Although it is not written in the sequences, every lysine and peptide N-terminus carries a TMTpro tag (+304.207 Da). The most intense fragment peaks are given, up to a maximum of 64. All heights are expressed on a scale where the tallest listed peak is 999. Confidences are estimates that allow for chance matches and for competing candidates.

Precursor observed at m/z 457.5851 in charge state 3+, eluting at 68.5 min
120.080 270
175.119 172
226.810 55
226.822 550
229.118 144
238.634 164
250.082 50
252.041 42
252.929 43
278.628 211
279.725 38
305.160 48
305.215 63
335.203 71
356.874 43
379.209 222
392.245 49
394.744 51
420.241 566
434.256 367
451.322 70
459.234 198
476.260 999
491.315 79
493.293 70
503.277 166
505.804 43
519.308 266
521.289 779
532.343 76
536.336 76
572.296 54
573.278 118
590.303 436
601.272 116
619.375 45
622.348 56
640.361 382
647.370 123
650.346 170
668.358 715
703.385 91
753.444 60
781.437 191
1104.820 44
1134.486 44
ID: ESFLNPGFR (very high, 99%)
Mods: only the fixed ones | Molecular formula: C57[13C]7H96N14[15N]2O17 | Monoisotopic mass: 1369.7315 Da | Error: +1.4 ppm | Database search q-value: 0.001 | Stretches of unproven order: G7-F8
Labelled peaks: y4 = 476.260, b2 = 521.289, b3 = 668.358, y5 = 590.303, a3 = 640.361, b1 = 434.256, Imm-F = 120.080, y3 = 379.209, y4-NH3 = 459.234, b4 = 781.437, y1 = 175.119, b3-H2O = 650.346, b2-H2O = 503.277, y4(2+) = 238.634, y5-NH3 = 573.278, y6 = 703.385, a2 = 493.293, intact tag = 305.215, a4 = 753.444, y2-NH3 = 305.160

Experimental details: The digestion used trypsin. Mass spectrometer used: Orbitrap Fusion Lumos.